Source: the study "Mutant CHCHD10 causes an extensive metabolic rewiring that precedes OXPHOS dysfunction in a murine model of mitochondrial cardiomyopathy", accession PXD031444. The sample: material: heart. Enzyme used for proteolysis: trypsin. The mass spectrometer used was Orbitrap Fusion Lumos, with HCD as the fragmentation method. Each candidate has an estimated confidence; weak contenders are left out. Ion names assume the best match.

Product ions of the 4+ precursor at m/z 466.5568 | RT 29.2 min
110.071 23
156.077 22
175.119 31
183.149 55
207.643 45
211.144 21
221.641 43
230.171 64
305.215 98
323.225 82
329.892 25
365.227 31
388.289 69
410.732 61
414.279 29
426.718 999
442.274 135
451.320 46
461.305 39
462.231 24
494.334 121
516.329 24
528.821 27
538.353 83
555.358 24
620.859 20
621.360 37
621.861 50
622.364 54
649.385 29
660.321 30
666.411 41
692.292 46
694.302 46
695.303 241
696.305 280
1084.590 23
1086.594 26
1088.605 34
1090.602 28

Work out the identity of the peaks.
451.32 -> y1+ +K[+304.2071] | 538.35 -> y2+ +S | 666.41 -> y3+ +Q | 442.27 -> b1+ +[+304.2071]-H | 221.64 -> b1++ | 555.36 -> b2+ +L | 494.33 -> b3++ +K[+304.2071] | 329.89 -> b3+++ | 649.39 -> y3-NH3+ | 414.28 -> a1+ | 110.07 -> imm(H) | 305.22 -> cleaved tag

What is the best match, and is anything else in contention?
[+304.2071]-HLK[+304.2071]PLQSK[+304.2071], firm

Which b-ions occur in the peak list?
b1, b2 and b3.

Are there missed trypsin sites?
None were missed.

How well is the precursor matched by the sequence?
Error +3.1 ppm vs. calculated m/z 466.5554.

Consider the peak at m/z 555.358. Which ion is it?
For m/z 555.358, the assignment is b2+: the first 2 residues (HL), charge 1+.